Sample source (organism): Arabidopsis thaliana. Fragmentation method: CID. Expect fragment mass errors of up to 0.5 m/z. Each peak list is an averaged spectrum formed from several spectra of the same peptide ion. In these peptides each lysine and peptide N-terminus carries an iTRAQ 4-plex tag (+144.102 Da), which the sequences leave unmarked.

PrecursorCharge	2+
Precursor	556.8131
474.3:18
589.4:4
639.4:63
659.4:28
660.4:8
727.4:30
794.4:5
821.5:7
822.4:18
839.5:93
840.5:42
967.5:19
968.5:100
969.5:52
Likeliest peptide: ELSGGAYK
Probability correct: 0.99
Modifications: only the fixed ones
Molecular formula: C44[13C]6H81N11[15N]2O15
Cleavages seen: 4 of 7
Residues the ladder does not order: L2-S3, G4-A6
Peak labels: 474.3 b3+; 639.4 y5+; 659.4 b6+; 660.4 b6+ M+1; 794.4 a7+; 821.5 y7-H2O+; 822.4 b7+; 839.5 y7+; 840.5 y7+ M+1